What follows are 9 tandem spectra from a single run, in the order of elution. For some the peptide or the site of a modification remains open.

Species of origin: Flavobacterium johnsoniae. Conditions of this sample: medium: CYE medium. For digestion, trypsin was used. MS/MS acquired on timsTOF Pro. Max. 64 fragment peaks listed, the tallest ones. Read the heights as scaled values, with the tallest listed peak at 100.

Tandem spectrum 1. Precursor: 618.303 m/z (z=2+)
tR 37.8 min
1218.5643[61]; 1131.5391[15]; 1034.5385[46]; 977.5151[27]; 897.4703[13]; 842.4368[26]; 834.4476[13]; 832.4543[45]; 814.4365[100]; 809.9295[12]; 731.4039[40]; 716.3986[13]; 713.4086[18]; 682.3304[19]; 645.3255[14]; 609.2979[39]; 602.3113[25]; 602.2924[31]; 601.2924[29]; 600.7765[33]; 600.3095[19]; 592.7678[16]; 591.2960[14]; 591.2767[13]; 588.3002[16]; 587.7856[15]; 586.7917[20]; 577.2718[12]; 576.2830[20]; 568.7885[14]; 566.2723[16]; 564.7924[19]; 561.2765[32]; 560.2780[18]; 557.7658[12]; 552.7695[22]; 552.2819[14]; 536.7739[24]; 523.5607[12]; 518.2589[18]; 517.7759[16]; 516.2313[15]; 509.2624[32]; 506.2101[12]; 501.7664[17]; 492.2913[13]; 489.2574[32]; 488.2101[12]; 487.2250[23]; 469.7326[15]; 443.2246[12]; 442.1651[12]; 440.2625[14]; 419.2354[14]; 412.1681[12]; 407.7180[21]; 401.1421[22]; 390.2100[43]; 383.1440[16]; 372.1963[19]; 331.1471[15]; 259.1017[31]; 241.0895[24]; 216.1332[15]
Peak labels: no assignments
Proposed sequence: no confident match
Neutral mass: 1234.591 Da

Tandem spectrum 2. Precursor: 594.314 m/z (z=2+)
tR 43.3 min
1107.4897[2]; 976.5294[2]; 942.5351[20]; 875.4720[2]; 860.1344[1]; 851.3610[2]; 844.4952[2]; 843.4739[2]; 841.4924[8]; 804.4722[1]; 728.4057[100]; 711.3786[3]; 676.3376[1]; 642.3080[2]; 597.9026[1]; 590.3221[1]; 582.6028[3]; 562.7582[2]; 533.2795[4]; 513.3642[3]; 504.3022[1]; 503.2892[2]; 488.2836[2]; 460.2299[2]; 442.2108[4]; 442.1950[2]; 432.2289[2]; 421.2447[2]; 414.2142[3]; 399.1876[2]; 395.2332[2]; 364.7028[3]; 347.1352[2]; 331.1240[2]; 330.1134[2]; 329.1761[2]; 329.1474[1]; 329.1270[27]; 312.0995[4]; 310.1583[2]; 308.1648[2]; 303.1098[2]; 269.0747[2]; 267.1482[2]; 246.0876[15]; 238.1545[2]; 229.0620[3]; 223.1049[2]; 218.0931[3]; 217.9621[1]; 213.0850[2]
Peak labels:
| m/z | ion |
|---|---|
| 218.0931 | a2+ |
| 229.0620 | b2-NH3+ |
| 246.0876 | b2+ |
| 329.1270 | b3-H2O+ |
| 330.1134 | b3-NH3+ |
| 347.1352 | b3+ |
| 364.7028 | y6++ |
| 421.2447 | y7++ |
| 442.2108 | b4-H2O+ |
| 460.2299 | b4+ |
| 503.2892 | y4+ |
| 711.3786 | y6-NH3+ |
| 728.4057 | y6+ |
| 841.4924 | y7+ |
| 942.5351 | y8+ |
Proposed sequence: NMTIPQTNLR
Certainty: 75%
Neutral mass: 1186.613 Da

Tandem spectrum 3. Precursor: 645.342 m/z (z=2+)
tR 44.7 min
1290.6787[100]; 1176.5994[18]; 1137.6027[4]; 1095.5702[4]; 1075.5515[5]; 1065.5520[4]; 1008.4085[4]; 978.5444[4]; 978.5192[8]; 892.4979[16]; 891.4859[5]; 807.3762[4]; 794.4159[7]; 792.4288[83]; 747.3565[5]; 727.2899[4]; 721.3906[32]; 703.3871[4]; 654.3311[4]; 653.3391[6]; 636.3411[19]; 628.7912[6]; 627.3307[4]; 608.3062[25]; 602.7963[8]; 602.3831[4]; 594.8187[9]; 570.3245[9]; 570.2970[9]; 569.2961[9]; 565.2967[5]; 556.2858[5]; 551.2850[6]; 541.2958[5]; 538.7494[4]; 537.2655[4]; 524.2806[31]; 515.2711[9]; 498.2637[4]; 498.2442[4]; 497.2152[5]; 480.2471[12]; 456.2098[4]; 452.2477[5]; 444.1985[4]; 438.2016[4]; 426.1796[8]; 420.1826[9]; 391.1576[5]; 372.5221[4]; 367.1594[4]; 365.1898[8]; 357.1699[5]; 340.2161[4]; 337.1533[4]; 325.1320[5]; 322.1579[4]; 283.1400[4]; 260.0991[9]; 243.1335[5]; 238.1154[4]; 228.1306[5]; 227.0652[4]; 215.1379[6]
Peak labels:
| m/z | ion |
|---|---|
| 215.1379 | a2+ |
| 243.1335 | b2+ |
| 480.2471 | b5-H2O+ |
| 498.2637 | b5+ |
| 515.2711 | y11-H2O++ |
| 524.2806 | y11++ |
| 541.2958 | a6+ |
| 551.2850 | b6-H2O+ |
| 569.2961 | b6+ |
| 608.3062 | y6+ |
| 636.3411 | parent-H2O++ |
| 703.3871 | y7-H2O+ |
| 721.3906 | y7+ |
| 792.4288 | y8+ |
| 891.4859 | y9+ |
| 978.5192 | y10+ |
| 1176.5994 | y12+ |
Proposed sequence: LES(-18.01)SVAITTMGAK
Certainty: 80%
Runners-up: LESS(-18.01)VAITTMGAK [10%]
Same sequence; the site is what is uncertain.
Species: Flavobacterium johnsoniae
Neutral mass: 1288.669 Da

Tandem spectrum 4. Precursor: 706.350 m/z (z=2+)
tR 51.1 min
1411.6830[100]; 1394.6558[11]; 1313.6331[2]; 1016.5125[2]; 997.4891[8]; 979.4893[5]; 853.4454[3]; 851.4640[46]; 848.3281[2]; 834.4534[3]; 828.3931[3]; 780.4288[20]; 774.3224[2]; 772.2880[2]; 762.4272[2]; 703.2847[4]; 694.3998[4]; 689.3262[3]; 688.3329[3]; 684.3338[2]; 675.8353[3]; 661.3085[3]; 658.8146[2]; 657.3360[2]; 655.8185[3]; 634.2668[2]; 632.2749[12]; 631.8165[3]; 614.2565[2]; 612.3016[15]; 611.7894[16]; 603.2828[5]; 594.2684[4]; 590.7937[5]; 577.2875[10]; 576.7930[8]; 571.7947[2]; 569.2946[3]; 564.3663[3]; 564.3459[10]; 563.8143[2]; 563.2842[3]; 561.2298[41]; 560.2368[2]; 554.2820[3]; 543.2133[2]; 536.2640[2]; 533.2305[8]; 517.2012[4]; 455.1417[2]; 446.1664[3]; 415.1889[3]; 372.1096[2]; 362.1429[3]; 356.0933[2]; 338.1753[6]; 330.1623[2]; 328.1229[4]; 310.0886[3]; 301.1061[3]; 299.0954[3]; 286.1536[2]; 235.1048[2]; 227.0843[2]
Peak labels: no assignments
Proposed sequence: none found
Neutral mass: 1410.685 Da

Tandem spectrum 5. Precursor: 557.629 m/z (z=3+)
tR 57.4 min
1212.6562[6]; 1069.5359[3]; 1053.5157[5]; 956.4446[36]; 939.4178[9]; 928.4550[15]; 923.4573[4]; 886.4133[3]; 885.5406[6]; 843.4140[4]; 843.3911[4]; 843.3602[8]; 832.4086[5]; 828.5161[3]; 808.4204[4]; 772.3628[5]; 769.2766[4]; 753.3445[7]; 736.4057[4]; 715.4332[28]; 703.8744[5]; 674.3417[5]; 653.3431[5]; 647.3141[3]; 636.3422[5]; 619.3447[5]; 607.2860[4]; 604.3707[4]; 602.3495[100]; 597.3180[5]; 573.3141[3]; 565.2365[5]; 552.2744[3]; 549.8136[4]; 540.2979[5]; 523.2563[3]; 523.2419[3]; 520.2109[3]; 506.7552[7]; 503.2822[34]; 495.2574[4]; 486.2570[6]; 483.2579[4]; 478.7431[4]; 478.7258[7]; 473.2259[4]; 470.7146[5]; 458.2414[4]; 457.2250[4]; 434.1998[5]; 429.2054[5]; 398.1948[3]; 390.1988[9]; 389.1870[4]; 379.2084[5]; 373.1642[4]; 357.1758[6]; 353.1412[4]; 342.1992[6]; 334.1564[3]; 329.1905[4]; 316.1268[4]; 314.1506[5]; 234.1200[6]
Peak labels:
| m/z | ion |
|---|---|
| 316.1268 | b3-NH3+ |
| 342.1992 | internal VIE |
| 357.1758 | internal IEN |
| 390.1988 | y3+ |
| 434.1998 | b4+ |
| 486.2570 | y4-NH3+ |
| 503.2822 | y4+ |
| 602.3495 | y5+ |
| 619.3447 | y12++ |
| 715.4332 | y6+ |
| 828.5161 | y7+ |
| 843.3602 | b9+ |
| 885.5406 | y8+ |
| 928.4550 | a10+ |
| 939.4178 | b10-NH3+ |
| 956.4446 | b10+ |
| 1069.5359 | b11+ |
Proposed sequence: ANFTGTPD(-18.01)GLIVIENK
Certainty: 60%
Runners-up: ANFTGT(-18.01)PDGLIVIENK [25%]
Same sequence; the site is what is uncertain.
Species: Flavobacterium johnsoniae
Neutral mass: 1669.865 Da

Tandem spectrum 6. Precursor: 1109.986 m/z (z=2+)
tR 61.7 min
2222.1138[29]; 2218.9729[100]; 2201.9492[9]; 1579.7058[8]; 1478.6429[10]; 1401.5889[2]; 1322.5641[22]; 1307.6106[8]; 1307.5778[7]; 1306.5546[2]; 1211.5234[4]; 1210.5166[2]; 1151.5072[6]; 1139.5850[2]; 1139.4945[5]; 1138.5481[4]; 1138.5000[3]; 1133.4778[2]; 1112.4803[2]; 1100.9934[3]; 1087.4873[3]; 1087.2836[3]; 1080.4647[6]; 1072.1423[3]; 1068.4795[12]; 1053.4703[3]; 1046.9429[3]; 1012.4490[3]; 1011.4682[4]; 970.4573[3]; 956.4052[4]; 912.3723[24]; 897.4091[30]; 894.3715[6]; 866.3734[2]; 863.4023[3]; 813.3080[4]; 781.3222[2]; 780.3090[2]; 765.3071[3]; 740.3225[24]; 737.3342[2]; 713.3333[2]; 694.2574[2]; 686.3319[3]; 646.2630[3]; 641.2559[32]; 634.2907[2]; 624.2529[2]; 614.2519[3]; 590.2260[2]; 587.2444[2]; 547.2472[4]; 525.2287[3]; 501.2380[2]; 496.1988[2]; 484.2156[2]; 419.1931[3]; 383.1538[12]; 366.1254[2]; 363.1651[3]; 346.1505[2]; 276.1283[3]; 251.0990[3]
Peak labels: no assignments
Proposed sequence: no confident match
Neutral mass: 2217.957 Da

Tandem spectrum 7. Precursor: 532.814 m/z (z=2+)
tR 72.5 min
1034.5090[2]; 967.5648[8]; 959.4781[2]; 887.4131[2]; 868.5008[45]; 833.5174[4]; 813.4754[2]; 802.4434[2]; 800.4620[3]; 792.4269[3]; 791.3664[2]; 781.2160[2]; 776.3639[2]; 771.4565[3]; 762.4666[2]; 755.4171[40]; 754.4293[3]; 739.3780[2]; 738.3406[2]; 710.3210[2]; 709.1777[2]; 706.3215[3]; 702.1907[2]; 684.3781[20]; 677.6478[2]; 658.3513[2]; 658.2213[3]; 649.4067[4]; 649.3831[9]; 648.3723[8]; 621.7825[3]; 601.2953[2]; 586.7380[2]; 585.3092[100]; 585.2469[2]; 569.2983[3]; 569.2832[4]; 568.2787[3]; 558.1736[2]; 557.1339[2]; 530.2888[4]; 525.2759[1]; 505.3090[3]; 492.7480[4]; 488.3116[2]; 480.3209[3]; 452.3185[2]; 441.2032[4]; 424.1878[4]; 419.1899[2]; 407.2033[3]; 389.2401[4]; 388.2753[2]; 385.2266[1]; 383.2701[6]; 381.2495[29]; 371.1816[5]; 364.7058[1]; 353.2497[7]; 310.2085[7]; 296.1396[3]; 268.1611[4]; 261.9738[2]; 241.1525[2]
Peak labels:
| m/z | ion |
|---|---|
| 310.2085 | b3+ |
| 381.2495 | b4+ |
| 480.3209 | b5+ |
| 568.2787 | y5-NH3+ |
| 585.3092 | y5+ |
| 684.3781 | y6+ |
| 755.4171 | y7+ |
| 802.4434 | b8-NH3+ |
| 868.5008 | y8+ |
| 967.5648 | y9+ |
Proposed sequence: PVLAVPQNAR
Certainty: 99%
Cleavages seen: 5 of 9
Species: Flavobacterium johnsoniae
Neutral mass: 1063.613 Da

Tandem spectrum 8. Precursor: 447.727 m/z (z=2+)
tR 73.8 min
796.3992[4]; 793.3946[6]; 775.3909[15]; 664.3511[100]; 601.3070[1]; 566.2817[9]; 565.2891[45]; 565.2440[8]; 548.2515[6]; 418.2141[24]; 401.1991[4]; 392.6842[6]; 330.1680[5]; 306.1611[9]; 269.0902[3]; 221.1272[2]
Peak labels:
| m/z | ion |
|---|---|
| 330.1680 | b3+ |
| 401.1991 | y3-NH3+ |
| 418.2141 | y3+ |
| 548.2515 | y4-NH3+ |
| 565.2891 | y4+ |
| 664.3511 | y5+ |
| 775.3909 | y6-H2O+ |
| 793.3946 | y6+ |
Proposed sequence: TEVFWGR
Certainty: 99%
Cleavages seen: 4 of 6
Neutral mass: 893.439 Da

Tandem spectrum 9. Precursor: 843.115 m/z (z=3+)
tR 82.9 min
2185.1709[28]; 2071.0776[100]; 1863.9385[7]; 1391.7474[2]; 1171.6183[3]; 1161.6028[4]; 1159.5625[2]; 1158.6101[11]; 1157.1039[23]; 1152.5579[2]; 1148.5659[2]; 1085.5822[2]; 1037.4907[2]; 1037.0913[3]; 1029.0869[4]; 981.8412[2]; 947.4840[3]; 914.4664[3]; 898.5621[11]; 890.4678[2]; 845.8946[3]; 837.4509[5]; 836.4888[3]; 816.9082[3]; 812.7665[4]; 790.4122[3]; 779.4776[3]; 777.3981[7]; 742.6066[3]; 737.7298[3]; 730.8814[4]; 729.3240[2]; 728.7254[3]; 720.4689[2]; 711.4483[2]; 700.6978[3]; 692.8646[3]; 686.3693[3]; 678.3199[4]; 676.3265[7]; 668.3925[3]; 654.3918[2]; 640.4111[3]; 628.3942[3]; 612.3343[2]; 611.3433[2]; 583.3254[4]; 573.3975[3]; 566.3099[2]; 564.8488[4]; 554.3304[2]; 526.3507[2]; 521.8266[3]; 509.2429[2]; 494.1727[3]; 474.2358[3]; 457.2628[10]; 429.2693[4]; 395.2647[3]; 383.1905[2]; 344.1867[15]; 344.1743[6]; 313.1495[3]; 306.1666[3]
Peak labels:
| m/z | ion |
|---|---|
| 344.1867 | b3+ |
| 429.2693 | a4+ |
| 457.2628 | b4+ |
| 474.2358 | internal VMKD |
| 611.3433 | internal PLDLTA |
| 678.3199 | y5+ |
| 728.7254 | y19+++ |
| 730.8814 | y12++ |
| 777.3981 | y6+ |
| 816.9082 | y14++ |
| 837.4509 | parent-NH3+++ |
| 890.4678 | y7+ |
| 1148.5659 | y9+ |
| 1157.1039 | y20++ |
| 2071.0776 | y18+ |
Proposed sequence: TIELPLDLTAAQIEEIVMKDER
Certainty: 90%
Cleavages seen: 9 of 21
Species: Flavobacterium johnsoniae
Neutral mass: 2526.323 Da